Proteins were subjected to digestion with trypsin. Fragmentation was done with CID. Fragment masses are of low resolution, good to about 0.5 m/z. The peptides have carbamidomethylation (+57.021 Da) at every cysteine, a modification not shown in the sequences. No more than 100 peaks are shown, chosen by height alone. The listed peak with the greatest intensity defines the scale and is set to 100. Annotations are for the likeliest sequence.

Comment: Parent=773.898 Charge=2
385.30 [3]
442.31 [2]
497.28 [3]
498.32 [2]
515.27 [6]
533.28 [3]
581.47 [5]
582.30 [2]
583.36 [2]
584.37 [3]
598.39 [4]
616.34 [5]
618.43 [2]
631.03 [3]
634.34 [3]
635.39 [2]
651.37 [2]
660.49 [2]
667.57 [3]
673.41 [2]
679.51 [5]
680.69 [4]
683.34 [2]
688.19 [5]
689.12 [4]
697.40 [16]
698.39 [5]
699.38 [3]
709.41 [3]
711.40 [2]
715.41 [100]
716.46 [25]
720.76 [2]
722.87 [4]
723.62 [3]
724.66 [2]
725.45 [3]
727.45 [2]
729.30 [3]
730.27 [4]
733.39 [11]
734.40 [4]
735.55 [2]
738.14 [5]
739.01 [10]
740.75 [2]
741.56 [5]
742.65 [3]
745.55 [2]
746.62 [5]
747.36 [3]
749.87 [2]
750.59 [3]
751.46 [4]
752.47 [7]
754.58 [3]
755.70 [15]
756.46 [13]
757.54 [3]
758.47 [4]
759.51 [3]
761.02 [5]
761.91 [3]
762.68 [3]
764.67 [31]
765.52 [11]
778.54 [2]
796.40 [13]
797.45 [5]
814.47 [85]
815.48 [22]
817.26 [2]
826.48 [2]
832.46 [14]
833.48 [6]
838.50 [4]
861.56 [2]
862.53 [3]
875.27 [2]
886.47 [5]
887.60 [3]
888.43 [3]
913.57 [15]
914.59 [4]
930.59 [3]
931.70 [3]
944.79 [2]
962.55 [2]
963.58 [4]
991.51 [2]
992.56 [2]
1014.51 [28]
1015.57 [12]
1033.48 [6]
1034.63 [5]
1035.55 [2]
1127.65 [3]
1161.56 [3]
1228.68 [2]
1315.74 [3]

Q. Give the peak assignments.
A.
ion	m/z
y6+	618.43
y7+ +P	715.41
y8+ +V	814.47
y9+ +V	913.57
y10+ +T	1014.51
y11+ +L	1127.65
y12+ +T	1228.68
y13+ +S	1315.74
b5+	533.28
b6+ +T	634.34
b7+ +V	733.39
b8+ +V	832.46
y7-H2O+	697.40
y8-H2O+	796.40
b5-H2O+	515.27
b6-H2O+	616.34
prec-H2O++	764.67
y7+ isotope	716.46
b7+ isotope	734.40
y8+ isotope	815.48
b8+ isotope	833.48
y9+ isotope	914.59
y10+ isotope	1015.57

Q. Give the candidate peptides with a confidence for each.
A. CASTLTVVPSGGEIR
Probability correct: 0.99
Also possible: none